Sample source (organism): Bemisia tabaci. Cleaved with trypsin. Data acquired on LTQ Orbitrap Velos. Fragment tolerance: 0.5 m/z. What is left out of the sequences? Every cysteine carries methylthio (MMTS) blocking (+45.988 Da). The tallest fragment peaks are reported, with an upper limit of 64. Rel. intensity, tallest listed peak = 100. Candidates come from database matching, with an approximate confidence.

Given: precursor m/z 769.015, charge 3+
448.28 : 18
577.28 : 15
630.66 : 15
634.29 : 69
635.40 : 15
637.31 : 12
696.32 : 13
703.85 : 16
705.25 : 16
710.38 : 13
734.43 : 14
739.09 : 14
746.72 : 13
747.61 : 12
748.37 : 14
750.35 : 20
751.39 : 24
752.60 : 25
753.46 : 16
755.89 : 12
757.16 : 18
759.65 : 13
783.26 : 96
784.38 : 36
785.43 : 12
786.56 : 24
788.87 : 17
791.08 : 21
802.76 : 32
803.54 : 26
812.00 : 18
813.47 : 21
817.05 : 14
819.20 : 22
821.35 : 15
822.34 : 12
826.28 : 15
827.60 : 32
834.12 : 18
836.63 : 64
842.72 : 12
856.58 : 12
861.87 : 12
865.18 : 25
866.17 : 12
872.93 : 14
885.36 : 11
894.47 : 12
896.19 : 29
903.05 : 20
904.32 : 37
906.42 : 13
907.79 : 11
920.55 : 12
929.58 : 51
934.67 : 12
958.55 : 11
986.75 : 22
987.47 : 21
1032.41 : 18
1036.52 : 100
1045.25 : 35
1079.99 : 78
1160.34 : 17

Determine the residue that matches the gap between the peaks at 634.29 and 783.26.
A difference of 148.97 is observed; it matches cysteine (C) with methylthio (MMTS) blocking, residue mass 149.00.

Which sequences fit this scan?
KISEGGVDFVLDCLCGEDVSK
Confidence: 99%

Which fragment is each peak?
y4	448.28
y5	577.28
b12++	630.66
y6	634.29
y6 13C	635.40
y11++	637.31
b13++	705.25
y7	783.26
y7 13C	784.38
b15++	836.63
y8 or y16++	896.19
b17++	929.58
b18++	986.75
b10 or y19++	1032.41
b19++	1036.52
y9	1045.25
b20++	1079.99
y10	1160.34

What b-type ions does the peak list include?
b12, b13, b15, b17, b18, b19 and b20.

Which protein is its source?
Enoyl reductase (ER) domain-containing protein (BEMITA_LOCUS11031, A0A9P0F530), residues 235 to 255.

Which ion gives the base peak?
m/z: 1036.52 | Ion: b19++ | Description: the first 19 residues (KISEGGVDFVLDCLCGEDV), charge 2+